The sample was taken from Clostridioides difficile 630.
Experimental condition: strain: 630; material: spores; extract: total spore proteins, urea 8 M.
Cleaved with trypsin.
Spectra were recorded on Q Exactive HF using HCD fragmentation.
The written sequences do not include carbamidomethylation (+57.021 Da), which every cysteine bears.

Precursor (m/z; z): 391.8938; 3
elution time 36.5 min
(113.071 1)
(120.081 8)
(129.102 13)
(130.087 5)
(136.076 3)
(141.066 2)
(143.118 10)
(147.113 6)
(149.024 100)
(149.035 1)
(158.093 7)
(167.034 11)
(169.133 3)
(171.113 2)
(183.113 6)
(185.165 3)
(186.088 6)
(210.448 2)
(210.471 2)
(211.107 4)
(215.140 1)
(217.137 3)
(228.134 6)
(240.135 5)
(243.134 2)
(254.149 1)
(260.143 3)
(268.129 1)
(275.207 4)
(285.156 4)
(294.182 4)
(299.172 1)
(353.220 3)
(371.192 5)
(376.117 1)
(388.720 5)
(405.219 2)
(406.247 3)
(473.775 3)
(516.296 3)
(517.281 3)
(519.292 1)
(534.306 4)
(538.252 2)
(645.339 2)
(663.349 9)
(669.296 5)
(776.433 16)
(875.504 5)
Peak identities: y(6) = 776.433, y(1)-H2O = 129.102, y(5) = 663.349, y(1) = 147.113, b(2) = 228.134, int LEQ = 371.192, y(7) = 875.504, y(6)²⁺ = 388.720, y(1)-NH3 = 130.087, int NAV = 285.156, y(2) = 275.207, y(4) = 534.306, b(2)-NH3 = 211.107, y(3) = 406.247, y(8)²⁺ = 473.775, y(4)-NH3 = 517.281, y(4)-H2O = 516.296, y(5)-H2O = 645.339, b(3) = 299.172
Hits: {"LNAVLEQMKK": "99%"}
Mods: none | Mass error: +0.7 ppm | Share of listed intensity explained: 33% | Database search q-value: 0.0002 | Protein: Peptidase, M24 family (CD630_26130, Q182U6) | Stretches of unproven order: L1-N2